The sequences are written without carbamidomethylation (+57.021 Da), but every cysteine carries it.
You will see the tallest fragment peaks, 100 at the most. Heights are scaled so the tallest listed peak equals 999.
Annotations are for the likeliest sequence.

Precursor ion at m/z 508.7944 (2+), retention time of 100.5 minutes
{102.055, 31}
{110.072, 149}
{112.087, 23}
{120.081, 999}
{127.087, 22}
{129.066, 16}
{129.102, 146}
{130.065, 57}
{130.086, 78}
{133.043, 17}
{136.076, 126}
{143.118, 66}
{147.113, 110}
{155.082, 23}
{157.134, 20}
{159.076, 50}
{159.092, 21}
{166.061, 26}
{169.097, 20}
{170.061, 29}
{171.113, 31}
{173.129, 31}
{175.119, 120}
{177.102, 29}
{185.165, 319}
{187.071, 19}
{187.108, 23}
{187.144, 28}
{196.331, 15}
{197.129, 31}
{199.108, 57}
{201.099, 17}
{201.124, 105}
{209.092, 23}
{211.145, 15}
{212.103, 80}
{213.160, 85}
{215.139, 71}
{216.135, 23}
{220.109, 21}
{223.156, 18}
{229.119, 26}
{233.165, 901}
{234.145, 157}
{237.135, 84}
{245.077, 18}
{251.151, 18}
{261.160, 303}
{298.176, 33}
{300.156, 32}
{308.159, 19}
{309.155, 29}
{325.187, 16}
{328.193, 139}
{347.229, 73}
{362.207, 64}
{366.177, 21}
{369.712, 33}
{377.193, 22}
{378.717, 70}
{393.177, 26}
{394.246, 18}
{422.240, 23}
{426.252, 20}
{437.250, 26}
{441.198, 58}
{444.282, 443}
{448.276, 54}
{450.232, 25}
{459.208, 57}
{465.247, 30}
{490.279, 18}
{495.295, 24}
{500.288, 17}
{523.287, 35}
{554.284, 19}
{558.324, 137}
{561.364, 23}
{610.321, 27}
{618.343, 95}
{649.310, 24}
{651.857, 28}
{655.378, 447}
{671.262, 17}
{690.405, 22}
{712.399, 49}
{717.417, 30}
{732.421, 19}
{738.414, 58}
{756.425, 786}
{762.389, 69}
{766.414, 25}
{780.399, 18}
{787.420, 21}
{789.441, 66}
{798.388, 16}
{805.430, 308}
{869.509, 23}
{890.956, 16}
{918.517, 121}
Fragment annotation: {"147.113": "y1+", "234.145": "y2+", "347.229": "y3+", "444.282": "y4+", "558.324": "y5+", "655.378": "y6+", "328.193": "y6++", "756.425": "y7+", "378.717": "y7++", "869.509": "y8+", "261.160": "b2+", "362.207": "b3+", "129.102": "y1-H2O+", "130.086": "y1-NH3+", "216.135": "y2-H2O+", "738.414": "y7-H2O+", "369.712": "y7-H2O++", "426.252": "y8-H2O++", "766.414": "b7-NH3+", "233.165": "a2+", "171.113": "internal TP-CO", "173.129": "internal LS-CO", "187.144": "internal IT-CO", "197.129": "internal IT-H2O", "199.108": "internal TP", "201.124": "internal LS", "211.145": "internal PL", "212.103": "internal PN", "215.139": "internal IT", "298.176": "internal PLS", "309.155": "internal PNP", "325.187": "internal NPL", "422.240": "internal PNPL", "120.081": "Imm-F"}
Top hit: FITPNPLSK (prob. 99%)
Chemical formula: C48H77N11O13; Calculated monoisotopic mass: 1015.5702 Da; Error: +3.9 ppm; Explained intensity: 65%; Backbone bonds with an ion: 8 of 8; Taxon: Homo sapiens; Precursor neutral mass: 1015.574 Da; Residues the ladder does not order: none

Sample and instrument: This one is from Homo sapiens. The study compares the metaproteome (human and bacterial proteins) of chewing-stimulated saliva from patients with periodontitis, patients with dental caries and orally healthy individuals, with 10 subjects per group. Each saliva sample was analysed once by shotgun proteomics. Conditions of this sample: material: stimulated saliva; extract: LysC and trypsin digest; method: nano-LC C18 reversed phase, Q Exactive HF, top12 DDA HCD. Fragmentation type: HCD.